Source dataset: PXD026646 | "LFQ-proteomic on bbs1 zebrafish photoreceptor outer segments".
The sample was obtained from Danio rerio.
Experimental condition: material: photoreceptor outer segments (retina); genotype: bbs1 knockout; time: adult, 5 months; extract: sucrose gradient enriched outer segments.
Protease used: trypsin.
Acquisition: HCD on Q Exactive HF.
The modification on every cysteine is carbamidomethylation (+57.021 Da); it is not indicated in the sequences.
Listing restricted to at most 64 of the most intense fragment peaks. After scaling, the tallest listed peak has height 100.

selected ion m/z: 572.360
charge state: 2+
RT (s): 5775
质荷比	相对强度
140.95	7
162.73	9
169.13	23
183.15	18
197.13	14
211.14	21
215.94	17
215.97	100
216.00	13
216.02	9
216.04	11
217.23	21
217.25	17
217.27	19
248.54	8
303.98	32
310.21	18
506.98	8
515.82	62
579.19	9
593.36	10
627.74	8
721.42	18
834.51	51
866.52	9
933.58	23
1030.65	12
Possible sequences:
- LPVLQFVSIK | 0.99
Mods: none
Theoretical neutral mass: 1142.7063 Da
Intensity explained: 45%
Backbone bonds with an ion: 5 of 9
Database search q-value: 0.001
Source protein: ADP-ribose pyrophosphatase, mitochondrial (nudt9, F1QL34)
Position in protein: 190-199
Species: Danio rerio
Neutral mass: 1142.705 Da
Order taken from the database: F6-K10
Identified fragments: [(593.36, "y5"), (721.42, "y6"), (834.51, "y7"), (933.58, "y8"), (515.82, "y9(2+)"), (211.14, "b2"), (310.21, "b3"), (183.15, "a2"), (169.13, "internal PV-28"), (197.13, "internal PV")]